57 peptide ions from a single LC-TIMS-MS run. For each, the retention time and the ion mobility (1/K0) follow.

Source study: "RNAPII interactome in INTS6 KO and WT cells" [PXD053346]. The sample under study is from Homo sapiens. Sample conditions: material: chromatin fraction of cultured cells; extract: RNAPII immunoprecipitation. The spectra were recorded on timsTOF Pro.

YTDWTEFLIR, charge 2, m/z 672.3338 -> 1/K0 0.935, RT 40.5 min
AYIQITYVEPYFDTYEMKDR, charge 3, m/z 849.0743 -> 1/K0 1.033, RT 36.1 min
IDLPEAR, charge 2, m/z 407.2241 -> 1/K0 0.770, RT 17.5 min
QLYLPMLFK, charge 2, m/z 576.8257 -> 1/K0 0.889, RT 41.4 min
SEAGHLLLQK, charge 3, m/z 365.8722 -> 1/K0 0.735, RT 14.6 min
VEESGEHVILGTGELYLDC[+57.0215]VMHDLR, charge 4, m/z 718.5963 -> 1/K0 0.932, RT 42.3 min
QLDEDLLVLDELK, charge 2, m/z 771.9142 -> 1/K0 1.031, RT 39.8 min
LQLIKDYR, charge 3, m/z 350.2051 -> 1/K0 0.680, RT 17.8 min
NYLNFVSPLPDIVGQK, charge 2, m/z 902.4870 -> 1/K0 1.090, RT 40.9 min
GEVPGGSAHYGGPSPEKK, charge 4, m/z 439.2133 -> 1/K0 0.760, RT 9.4 min
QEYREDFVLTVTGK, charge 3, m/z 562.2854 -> 1/K0 0.803, RT 25.7 min
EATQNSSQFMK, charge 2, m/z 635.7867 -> 1/K0 0.889, RT 12.1 min
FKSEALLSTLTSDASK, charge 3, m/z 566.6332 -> 1/K0 0.816, RT 28.3 min
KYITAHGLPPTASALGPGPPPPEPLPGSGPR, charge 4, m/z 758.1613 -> 1/K0 0.976, RT 25.2 min
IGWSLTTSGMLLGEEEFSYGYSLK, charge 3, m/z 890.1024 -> 1/K0 1.078, RT 42.8 min
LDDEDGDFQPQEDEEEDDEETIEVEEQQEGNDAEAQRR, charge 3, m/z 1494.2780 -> 1/K0 1.150, RT 24.4 min
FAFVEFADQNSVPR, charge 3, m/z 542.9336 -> 1/K0 0.816, RT 33.3 min
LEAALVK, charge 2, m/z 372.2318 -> 1/K0 0.725, RT 15.2 min
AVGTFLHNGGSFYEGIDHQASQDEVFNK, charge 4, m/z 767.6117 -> 1/K0 0.935, RT 28.1 min
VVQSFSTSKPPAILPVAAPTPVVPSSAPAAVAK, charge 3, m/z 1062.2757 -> 1/K0 1.066, RT 33.0 min
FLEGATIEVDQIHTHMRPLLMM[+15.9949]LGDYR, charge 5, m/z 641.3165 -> 1/K0 0.921, RT 41.9 min
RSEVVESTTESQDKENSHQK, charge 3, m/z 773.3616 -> 1/K0 0.878, RT 5.5 min
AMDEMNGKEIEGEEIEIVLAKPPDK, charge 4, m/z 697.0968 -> 1/K0 0.920, RT 30.3 min
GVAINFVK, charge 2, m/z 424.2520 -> 1/K0 0.770, RT 23.0 min
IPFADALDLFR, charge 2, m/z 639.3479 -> 1/K0 0.934, RT 42.8 min
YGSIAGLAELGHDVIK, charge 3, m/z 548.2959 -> 1/K0 0.883, RT 32.4 min
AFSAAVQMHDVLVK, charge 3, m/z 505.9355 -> 1/K0 0.823, RT 25.2 min
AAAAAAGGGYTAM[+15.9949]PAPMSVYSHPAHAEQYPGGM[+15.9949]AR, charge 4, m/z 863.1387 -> 1/K0 0.945, RT 18.9 min
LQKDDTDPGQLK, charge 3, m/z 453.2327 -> 1/K0 0.762, RT 9.3 min
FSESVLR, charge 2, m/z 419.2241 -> 1/K0 0.755, RT 17.2 min
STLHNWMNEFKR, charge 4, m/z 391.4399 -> 1/K0 0.728, RT 22.0 min
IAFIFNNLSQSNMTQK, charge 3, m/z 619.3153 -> 1/K0 0.849, RT 34.2 min
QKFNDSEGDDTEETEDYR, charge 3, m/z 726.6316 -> 1/K0 0.841, RT 12.1 min
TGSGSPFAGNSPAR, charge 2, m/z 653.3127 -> 1/K0 0.886, RT 13.2 min
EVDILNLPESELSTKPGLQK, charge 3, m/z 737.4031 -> 1/K0 0.910, RT 32.3 min
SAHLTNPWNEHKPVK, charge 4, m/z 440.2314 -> 1/K0 0.778, RT 12.0 min
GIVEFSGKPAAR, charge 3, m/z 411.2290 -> 1/K0 0.775, RT 15.5 min
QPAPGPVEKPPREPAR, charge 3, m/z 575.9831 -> 1/K0 0.855, RT 9.8 min
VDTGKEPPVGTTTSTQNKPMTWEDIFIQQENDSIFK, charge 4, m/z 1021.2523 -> 1/K0 0.966, RT 37.7 min
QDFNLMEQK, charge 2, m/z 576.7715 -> 1/K0 0.874, RT 21.2 min
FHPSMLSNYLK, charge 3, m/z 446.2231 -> 1/K0 0.747, RT 26.2 min
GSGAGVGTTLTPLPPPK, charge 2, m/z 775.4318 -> 1/K0 1.002, RT 23.2 min
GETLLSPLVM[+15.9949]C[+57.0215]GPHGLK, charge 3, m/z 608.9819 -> 1/K0 0.852, RT 28.5 min
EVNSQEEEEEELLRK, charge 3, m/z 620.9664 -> 1/K0 0.863, RT 18.3 min
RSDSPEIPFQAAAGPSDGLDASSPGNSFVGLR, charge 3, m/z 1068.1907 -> 1/K0 1.061, RT 33.2 min
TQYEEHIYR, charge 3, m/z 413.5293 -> 1/K0 0.728, RT 11.6 min
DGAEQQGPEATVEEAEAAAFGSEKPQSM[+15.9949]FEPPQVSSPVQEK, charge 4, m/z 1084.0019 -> 1/K0 1.122, RT 35.9 min
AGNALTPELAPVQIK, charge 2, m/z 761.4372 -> 1/K0 1.001, RT 28.9 min
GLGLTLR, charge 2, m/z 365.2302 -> 1/K0 0.731, RT 22.8 min
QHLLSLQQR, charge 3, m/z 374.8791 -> 1/K0 0.696, RT 14.8 min
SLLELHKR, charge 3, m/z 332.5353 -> 1/K0 0.672, RT 12.1 min
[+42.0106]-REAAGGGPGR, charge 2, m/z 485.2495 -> 1/K0 0.798, RT 12.3 min
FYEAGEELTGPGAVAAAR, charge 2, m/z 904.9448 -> 1/K0 1.069, RT 24.7 min
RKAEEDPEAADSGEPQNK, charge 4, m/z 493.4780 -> 1/K0 0.784, RT 6.0 min
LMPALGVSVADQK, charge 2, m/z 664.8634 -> 1/K0 0.955, RT 26.4 min
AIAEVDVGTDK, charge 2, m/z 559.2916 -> 1/K0 0.854, RT 15.8 min
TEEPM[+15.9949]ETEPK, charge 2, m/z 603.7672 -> 1/K0 0.845, RT 7.4 min